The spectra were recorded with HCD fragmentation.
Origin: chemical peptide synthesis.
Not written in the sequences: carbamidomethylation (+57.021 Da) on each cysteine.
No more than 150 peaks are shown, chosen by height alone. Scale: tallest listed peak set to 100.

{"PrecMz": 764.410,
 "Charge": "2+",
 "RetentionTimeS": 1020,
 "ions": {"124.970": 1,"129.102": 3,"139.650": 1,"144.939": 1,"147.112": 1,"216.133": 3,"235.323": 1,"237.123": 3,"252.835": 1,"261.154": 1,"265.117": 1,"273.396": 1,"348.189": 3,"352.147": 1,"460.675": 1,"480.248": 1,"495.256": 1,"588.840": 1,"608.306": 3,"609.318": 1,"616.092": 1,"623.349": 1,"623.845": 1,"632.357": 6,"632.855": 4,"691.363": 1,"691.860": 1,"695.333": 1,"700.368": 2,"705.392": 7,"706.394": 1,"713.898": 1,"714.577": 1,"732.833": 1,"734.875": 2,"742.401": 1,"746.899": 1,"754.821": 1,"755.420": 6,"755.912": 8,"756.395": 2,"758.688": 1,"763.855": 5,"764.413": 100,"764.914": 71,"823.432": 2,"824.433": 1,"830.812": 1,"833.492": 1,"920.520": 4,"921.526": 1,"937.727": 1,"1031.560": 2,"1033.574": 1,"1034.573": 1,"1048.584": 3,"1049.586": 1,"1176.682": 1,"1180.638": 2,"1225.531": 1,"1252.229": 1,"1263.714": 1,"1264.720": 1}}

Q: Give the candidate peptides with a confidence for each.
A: TYSKQSKPLFSNK [99%]

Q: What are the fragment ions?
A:
y1-H2O	129.102
y1	147.112
internal SK	216.133
a2	237.123
y2	261.154
b2	265.117
y3	348.189
b3	352.147
b4	480.248
y4	495.256
y10++	588.840
b5	608.306
y11-H2O++	623.349
y11-NH3++	623.845
y11++	632.357
y11++ isotope	632.855
b12++	691.363
b12++ isotope	691.860
b6	695.333
y6	705.392
y6 isotope	706.394
y12++	713.898
p-H2O++	755.420
p-NH3++	755.912
p++	764.413
p++ isotope	764.914
b7	823.432
b7 isotope	824.433
y7	833.492
y8	920.520
y8 isotope	921.526
y9-NH3	1031.560
b9	1033.574
b9 isotope	1034.573
y9	1048.584
y9 isotope	1049.586
y10	1176.682
b10	1180.638
y11	1263.714
y11 isotope	1264.720